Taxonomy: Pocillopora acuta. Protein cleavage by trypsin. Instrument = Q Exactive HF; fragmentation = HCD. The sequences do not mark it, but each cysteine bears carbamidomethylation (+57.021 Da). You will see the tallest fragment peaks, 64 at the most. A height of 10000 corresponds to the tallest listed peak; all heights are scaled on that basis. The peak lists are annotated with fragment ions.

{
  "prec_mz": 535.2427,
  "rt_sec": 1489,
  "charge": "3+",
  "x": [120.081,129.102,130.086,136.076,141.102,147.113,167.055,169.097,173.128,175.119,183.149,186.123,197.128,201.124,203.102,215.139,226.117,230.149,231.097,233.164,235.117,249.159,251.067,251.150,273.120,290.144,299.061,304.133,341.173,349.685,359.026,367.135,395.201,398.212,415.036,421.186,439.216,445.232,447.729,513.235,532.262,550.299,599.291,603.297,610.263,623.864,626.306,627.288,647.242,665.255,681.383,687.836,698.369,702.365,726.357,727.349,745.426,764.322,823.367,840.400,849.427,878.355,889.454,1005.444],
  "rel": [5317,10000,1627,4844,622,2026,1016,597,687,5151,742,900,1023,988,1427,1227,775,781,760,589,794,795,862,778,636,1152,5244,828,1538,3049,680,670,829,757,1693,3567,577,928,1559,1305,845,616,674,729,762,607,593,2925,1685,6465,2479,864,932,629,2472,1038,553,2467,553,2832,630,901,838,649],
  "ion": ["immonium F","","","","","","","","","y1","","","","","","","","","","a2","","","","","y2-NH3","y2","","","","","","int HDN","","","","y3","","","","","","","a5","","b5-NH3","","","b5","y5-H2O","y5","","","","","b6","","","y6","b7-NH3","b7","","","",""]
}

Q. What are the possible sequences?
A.
- FLHDNVNVEDMDR (high)

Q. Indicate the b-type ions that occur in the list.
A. b5, b6 and b7.

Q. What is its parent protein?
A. Uncharacterized protein (PMEA_00032127, A0AAU9XVS9, Pocillopora meandrina), residues 89 to 101 (shared; other genes: 1).